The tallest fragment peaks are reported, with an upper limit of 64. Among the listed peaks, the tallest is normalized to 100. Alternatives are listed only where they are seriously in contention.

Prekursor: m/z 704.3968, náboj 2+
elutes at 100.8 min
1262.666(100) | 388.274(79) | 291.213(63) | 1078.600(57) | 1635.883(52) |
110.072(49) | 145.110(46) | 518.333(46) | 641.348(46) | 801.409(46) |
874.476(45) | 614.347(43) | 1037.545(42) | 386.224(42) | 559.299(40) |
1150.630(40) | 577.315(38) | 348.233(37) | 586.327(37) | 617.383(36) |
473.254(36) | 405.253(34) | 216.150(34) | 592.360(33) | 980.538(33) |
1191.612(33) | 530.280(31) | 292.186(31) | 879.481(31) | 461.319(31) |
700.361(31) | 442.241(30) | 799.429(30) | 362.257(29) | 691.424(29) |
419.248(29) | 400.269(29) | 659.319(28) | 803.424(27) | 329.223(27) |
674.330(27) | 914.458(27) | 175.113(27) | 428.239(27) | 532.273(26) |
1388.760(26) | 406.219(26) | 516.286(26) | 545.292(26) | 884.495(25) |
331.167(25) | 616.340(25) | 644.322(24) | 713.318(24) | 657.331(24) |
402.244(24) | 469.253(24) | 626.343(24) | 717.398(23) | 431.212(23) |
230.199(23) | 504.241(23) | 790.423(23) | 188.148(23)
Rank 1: [iTRAQ4plex]-LAAEGMVMLGK[iTRAQ4plex] (confidence 0.99)
Chemical formula: C56[13C]6H110N14[15N]2O16S2; Theoretical neutral mass: 1406.7869 Da; Mass error: -5.6 ppm; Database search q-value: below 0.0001; From protein: Glutamyl-tRNA(Gln) amidotransferase subunit A (gatA, A0A2W1K098); Location: 110-120; Protein's organism: Acidithiobacillus ferrooxidans
Fragment ions:
- 291.213: y1
- 145.110: intact tag
- 1150.630: y10
- 348.233: y2
- 586.327: b5
- 592.360: y4
- 879.481: y7
- 461.319: y3
- 691.424: y5
- 400.269: b3
- 329.223: b2
- 230.199: a1

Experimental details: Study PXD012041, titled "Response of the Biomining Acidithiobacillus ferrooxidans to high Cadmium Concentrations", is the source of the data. Organism(s): Acidithiobacillus ferrooxidans ATCC 53993. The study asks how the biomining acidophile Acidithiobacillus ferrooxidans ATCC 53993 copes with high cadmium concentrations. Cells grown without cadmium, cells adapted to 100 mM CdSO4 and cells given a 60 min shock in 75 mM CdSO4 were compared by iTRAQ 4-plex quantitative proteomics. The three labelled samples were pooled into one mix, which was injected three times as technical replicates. Conditions of this sample: strain: ATCC 53993; material: cells; itraq mix: control (114), adapted to 100 mM CdSO4 (115), 60 min shock in 75 mM CdSO4 (116). The enzyme used for digestion was trypsin. The instrument in this experiment was TripleTOF 5600.